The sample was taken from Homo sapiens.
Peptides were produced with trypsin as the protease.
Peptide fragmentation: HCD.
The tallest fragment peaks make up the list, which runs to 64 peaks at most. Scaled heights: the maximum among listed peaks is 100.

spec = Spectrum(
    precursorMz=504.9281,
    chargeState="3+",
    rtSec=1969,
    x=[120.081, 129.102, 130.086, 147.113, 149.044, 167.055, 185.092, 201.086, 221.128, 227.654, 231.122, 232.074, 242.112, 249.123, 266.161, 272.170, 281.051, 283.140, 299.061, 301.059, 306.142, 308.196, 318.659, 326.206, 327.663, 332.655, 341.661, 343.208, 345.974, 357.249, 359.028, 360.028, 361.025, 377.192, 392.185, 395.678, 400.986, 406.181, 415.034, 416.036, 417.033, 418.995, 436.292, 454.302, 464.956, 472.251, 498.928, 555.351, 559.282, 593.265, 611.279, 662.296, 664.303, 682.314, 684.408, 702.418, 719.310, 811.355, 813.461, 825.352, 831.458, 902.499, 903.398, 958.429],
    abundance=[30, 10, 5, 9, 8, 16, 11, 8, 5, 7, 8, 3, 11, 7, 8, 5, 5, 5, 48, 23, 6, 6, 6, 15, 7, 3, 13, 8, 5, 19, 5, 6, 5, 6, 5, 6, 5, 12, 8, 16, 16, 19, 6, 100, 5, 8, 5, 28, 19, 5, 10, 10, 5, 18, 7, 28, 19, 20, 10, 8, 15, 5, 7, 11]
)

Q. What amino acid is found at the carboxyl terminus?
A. K (lysine).

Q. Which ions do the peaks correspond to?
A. {"147.113": "y1 +K", "357.249": "y3 +PL", "454.302": "y4 +P", "227.654": "y4++", "555.351": "y5 +T", "702.418": "y6 +F", "831.458": "y7 +E", "902.499": "y8 +A", "266.161": "b2 +KH", "611.279": "b5 +SEE", "306.142": "b5++", "682.314": "b6 +A", "341.661": "b6++", "811.355": "b7 +E", "406.181": "b7++", "958.429": "b8 +F", "129.102": "y1-H2O", "130.086": "y1-NH3", "436.292": "y4-H2O", "684.408": "y6-H2O", "593.265": "b5-H2O", "664.303": "b6-H2O", "332.655": "b6-H2O++", "498.928": "precursor-H2O+++", "201.086": "internal EA", "221.128": "internal FT-CO", "249.123": "internal FT", "308.196": "internal PPL", "120.081": "immonium F"}

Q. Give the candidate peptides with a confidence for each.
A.
- KHSEEAEFTPPLK, very high

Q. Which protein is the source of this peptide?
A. DNA-directed RNA polymerase I subunit RPA43 (POLR1F, Q3B726), residues 314 to 326.

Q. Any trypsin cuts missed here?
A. 1, namely after K1.

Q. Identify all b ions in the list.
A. b2, b5, b6, b7 and b8.

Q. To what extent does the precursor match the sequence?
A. +0.3 ppm, based on a calculated m/z of 504.9279.